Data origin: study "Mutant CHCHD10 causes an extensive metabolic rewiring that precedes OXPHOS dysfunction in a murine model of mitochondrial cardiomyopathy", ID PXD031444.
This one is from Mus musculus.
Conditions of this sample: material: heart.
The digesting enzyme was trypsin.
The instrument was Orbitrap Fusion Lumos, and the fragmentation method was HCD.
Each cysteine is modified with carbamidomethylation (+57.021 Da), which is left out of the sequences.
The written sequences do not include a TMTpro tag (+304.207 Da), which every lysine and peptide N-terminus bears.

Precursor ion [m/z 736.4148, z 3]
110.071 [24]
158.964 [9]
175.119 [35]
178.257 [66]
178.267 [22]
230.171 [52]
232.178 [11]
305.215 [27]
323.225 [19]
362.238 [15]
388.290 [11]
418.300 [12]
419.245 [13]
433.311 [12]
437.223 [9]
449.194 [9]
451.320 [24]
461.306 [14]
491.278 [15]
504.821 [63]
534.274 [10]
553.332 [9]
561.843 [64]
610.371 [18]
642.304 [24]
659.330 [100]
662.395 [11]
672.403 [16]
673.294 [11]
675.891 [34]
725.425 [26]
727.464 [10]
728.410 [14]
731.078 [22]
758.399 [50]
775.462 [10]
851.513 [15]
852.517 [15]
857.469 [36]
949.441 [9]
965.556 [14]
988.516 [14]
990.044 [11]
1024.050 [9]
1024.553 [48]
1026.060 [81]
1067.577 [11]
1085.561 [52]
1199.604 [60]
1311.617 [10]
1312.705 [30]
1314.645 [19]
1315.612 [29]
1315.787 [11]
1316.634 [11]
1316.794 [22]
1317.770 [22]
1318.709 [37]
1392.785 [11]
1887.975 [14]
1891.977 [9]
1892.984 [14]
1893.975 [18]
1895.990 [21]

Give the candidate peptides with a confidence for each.
GVKDNPMVVPLCNR (99%)

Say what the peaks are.
175.119 is y_1 | 305.215 is intact tag | 362.238 is b_1 | 433.311 is a_2 | 449.194 is y_3 | 461.306 is b_2 | 504.821 is b_4^2+ | 553.332 is b_5-NH3^2+ | 561.843 is b_5^2+ | 610.371 is b_6^2+ | 642.304 is y_5-NH3 | 659.330 is y_5 | 675.891 is b_7^2+ | 725.425 is b_8^2+ | 758.399 is y_6 | 857.469 is y_7 | 988.516 is y_8 | 1085.561 is y_9 | 1199.604 is y_10

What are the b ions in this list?
b1, b2, b4, b5, b6, b7 and b8.

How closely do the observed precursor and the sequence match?
The m/z should be 736.4143 in theory, so the error is +0.6 ppm.